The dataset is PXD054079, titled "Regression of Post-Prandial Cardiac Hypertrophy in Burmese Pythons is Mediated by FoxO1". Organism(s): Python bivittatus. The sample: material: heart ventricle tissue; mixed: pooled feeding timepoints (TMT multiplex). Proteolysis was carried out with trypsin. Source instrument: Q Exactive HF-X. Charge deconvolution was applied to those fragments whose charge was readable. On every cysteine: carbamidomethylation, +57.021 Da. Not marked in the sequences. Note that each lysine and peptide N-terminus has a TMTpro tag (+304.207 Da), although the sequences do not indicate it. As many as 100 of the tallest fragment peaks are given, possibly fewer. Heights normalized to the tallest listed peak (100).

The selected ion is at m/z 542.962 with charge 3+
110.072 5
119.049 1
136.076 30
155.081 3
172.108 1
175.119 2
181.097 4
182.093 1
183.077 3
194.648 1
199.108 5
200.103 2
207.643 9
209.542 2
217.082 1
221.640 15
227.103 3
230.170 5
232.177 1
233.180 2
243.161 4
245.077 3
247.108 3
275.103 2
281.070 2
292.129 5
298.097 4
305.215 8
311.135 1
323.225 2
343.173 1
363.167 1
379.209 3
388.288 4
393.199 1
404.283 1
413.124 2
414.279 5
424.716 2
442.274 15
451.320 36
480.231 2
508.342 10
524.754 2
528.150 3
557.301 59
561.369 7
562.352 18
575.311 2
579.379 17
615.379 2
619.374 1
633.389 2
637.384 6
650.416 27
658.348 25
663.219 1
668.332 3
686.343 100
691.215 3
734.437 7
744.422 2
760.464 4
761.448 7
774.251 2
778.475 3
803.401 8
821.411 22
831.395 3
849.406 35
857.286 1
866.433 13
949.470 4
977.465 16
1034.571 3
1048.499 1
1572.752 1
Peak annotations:
110.07  immonium H
136.08  immonium Y
172.11  QA-CO internal
200.10  QA internal
217.08  DE-CO internal
221.64  b1++
245.08  DE internal
292.13  YQ internal
305.22  tag ion
363.17  YQA internal
414.28  a1
442.27  b1
451.32  y1
480.23  b5-H2O++
524.75  b6++
557.30  b2
561.37  y2-H2O
562.35  y2-NH3
579.38  y2
633.39  y3-NH3
650.42  y3
658.35  a3
668.33  b3-H2O
686.34  b3
760.46  y4-H2O
761.45  y4-NH3
778.48  y4
821.41  a4
831.40  b4-H2O
849.41  b4
949.47  a5
977.47  b5
1048.50  b6
Rank 1: HDEYQAQK
How sure: almost certain, 99%
Mods: only the fixed ones | Explained intensity: 78% | Source protein: Rab proteins geranylgeranyltransferase component A (LOC103060048, A0A9F3QSL1) | Organism: Python bivittatus